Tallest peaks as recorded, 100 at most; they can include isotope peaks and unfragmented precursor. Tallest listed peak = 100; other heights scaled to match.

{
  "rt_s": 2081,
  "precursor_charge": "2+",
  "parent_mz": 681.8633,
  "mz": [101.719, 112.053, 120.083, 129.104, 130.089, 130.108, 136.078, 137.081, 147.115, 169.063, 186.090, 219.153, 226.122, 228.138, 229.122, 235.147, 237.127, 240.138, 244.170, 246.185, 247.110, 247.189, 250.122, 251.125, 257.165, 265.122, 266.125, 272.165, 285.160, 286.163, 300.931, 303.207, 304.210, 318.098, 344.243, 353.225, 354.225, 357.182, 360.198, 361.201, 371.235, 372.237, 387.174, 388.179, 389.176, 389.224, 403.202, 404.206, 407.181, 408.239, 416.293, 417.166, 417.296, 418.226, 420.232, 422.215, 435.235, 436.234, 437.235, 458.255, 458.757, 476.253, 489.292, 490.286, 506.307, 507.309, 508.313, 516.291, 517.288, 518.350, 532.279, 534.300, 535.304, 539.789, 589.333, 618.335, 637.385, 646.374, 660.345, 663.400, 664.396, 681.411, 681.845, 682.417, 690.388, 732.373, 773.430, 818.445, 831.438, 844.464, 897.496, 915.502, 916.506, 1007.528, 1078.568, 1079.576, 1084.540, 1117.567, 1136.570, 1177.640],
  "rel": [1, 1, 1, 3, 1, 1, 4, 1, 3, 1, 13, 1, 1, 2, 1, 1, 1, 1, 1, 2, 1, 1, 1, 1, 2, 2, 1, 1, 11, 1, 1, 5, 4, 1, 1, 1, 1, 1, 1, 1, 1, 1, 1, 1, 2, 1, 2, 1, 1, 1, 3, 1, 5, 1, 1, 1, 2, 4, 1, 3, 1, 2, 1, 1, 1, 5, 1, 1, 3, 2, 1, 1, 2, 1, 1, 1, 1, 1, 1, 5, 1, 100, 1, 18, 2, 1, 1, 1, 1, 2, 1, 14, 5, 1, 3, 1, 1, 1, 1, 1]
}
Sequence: ANVYPQTLSGGQK (confident)
Modifications: none; Theoretical neutral mass: 1361.6939 Da; Explained intensity: 26%; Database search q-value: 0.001; Protein's organism: Brochothrix thermosphacta
Identified fragments: 147.115 is y1; 476.253 is y5; 589.333 is y6; 690.388 is y7; 818.445 is y8; 915.502 is y9; 458.255 is y9²⁺; 1078.568 is y10; 539.789 is y10²⁺; 1177.640 is y11; 186.090 is b2; 285.160 is b3; 129.104 is y1-H2O; 130.089 is y1-NH3; 897.496 is y9-H2O; 169.063 is b2-NH3; 257.165 is a3; 226.122 is int(PQ); 360.198 is int(VYP); 136.078 is immonium Y; 130.108 is y1-H2O M+1; 137.081 is immonium Y M+1; 286.163 is b3 M+1; 458.757 is y9²⁺ M+1; 916.506 is y9 M+1; 1079.576 is y10 M+1

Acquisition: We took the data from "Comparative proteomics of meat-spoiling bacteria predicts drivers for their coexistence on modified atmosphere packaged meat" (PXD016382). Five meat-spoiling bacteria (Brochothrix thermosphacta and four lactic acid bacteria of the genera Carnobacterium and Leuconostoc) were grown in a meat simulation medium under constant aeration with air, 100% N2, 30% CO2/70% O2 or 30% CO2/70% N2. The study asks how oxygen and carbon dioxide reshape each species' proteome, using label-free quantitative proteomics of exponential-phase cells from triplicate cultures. Digest: trypsin. Fragmentation was carried out by HCD, with Q Exactive HF-X as the instrument.